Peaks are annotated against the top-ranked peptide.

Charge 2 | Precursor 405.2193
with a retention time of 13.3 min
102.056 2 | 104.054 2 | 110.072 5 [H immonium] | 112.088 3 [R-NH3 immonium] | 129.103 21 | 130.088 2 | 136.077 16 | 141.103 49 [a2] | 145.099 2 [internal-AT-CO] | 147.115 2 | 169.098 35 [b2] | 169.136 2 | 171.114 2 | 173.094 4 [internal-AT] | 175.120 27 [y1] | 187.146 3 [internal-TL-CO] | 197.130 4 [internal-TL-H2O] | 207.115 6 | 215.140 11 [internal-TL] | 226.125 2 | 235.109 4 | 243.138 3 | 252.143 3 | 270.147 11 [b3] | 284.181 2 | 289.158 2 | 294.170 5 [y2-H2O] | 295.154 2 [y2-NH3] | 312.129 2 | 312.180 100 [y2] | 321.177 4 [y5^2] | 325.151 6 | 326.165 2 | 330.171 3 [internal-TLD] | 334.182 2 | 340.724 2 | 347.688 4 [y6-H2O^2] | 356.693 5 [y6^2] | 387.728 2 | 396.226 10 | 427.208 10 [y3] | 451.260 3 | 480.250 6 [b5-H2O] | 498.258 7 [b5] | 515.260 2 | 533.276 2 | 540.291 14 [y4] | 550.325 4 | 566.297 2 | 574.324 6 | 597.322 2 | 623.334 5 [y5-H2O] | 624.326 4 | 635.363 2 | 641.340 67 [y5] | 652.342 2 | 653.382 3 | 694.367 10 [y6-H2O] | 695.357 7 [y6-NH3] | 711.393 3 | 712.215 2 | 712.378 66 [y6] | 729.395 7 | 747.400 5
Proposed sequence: PATLDHR (prob. 99%)
Matched intensity: 76%
Cleavages seen: 6 of 6
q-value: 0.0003
Peptide ends: one end was not made by the enzyme

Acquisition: Sample conditions: material: cells; genotype: wild type; treatment: electron donor: ethanol; dose: 20 mM; medium: sulfate basal medium with cobalt and vitamin B12; time: mid-exponential phase. The proteins had been digested by trypsin. The fragmentation method was HCD, and the measurements were made on Orbitrap Exploris 480.